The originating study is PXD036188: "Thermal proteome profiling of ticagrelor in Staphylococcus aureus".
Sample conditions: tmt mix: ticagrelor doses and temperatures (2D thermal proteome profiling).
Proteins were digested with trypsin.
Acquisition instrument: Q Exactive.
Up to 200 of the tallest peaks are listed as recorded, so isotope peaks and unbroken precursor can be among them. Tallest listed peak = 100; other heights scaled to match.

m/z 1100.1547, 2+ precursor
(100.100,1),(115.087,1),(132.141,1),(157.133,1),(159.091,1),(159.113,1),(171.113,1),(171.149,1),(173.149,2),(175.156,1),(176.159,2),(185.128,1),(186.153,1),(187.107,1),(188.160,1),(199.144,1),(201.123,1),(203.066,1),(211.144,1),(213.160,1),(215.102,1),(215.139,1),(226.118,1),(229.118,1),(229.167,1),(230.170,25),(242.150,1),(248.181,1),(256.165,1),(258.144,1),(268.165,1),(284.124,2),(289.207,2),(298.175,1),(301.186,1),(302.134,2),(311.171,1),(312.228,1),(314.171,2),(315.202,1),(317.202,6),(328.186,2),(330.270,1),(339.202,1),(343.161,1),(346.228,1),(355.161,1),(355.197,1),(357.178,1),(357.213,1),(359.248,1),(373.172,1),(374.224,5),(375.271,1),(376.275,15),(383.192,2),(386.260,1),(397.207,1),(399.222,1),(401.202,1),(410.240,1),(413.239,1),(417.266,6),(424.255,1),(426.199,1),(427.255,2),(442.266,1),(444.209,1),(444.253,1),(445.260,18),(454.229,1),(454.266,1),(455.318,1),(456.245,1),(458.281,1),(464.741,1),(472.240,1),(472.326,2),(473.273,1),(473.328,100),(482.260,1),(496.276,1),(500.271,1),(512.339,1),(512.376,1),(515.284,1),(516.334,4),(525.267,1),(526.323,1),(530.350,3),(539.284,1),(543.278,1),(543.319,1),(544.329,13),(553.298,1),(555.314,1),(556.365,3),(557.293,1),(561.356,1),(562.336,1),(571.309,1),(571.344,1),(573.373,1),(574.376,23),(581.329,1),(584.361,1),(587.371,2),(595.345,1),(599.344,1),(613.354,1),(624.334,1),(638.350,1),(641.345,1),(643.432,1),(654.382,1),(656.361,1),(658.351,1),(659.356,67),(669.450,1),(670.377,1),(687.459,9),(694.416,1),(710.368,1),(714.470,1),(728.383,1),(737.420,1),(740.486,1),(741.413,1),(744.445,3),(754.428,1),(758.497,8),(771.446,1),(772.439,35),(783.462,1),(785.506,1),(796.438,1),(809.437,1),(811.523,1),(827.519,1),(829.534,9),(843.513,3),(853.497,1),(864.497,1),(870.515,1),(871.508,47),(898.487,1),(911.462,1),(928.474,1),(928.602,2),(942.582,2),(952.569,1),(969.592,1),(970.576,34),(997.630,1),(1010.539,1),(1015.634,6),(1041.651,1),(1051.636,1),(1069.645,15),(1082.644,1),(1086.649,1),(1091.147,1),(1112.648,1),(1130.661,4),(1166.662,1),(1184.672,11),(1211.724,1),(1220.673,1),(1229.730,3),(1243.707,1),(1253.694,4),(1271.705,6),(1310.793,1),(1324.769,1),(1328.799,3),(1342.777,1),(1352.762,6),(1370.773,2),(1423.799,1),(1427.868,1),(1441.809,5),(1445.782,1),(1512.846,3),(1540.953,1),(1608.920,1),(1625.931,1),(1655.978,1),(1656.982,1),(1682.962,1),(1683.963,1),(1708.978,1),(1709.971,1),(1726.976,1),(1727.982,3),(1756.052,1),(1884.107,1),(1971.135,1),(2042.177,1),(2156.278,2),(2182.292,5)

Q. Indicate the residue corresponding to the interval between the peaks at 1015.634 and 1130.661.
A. The residue mass of aspartate (D) is 115.027, which matches the gap of 115.027.

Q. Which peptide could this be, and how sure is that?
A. (tmt)-SGAVDIVVVDSVAALTPK(tmt) (prob. 0.99)

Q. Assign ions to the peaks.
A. 157.13 = internal AL-CO | 159.11 = internal SV-CO | 171.11 = internal AV | 171.15 = internal VV-CO | 185.13 = internal AL | 187.11 = internal SV | 199.14 = internal VV | 201.12 = internal DI-CO | 203.07 = internal DS | 213.16 = internal IV | 215.10 = internal VD | 215.14 = internal LT | 229.12 = internal DI | 230.17 = whole tag | 242.15 = internal VAA | 256.17 = internal AAL | 258.14 = internal SVA | 284.12 = internal VDS-H2O | 289.21 = a1 | 302.13 = internal VDS | 312.23 = internal IVV | 314.17 = internal VVD | 317.20 = b1 | 328.19 = internal VDI | 343.16 = internal GAVD | 346.23 = a2 | 357.21 = internal AALT | 359.25 = y1-NH3 | 373.17 = internal DSVA | 374.22 = b2 | 376.28 = y1 | 399.22 = internal AVDI | 401.20 = internal VVDS | 413.24 = internal VVVD | 417.27 = a3 | 427.26 = b3-H2O | 445.26 = b3 | 455.32 = y2-H2O | 473.33 = y2 | 516.33 = a4 | 526.32 = b4-H2O | 544.33 = b4 | 556.37 = y3-H2O | 574.38 = y3 | 641.35 = b5-H2O | 659.36 = b5 | 669.45 = y4-H2O | 687.46 = y4 | 740.49 = y5-H2O | 744.45 = a6 | 754.43 = b6-H2O | 758.50 = y5 | 772.44 = b6 | 811.52 = y6-H2O | 829.53 = y6 | 843.51 = a7 | 853.50 = b7-H2O | 871.51 = b7 | 928.60 = y7 | 942.58 = a8 | 952.57 = b8-H2O | 970.58 = b8 | 997.63 = y8-H2O | 1015.63 = y8 | 1041.65 = a9 | 1051.64 = b9-H2O | 1069.65 = b9 | 1091.15 = precursor-H2O^2 | 1112.65 = y9-H2O | 1130.66 = y9 | 1166.66 = b10-H2O | 1184.67 = b10 | 1211.72 = y10-H2O | 1229.73 = y10 | 1243.71 = a11 | 1253.69 = b11-H2O | 1271.71 = b11 | 1310.79 = y11-H2O | 1328.80 = y11 | 1342.78 = a12 | 1352.76 = b12-H2O | 1370.77 = b12 | 1423.80 = b13-H2O | 1427.87 = y12 | 1441.81 = b13 | 1512.85 = b14 | 1540.95 = y13 | 1625.93 = b15 | 1655.98 = y14 | 1708.98 = b16-H2O | 1726.98 = b16

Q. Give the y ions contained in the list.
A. y1, y2, y3, y4, y5, y6, y7, y8, y9, y10, y11, y12, y13 and y14.

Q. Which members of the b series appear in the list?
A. b1, b2, b3, b4, b5, b6, b7, b8, b9, b10, b11, b12, b13, b14, b15 and b16.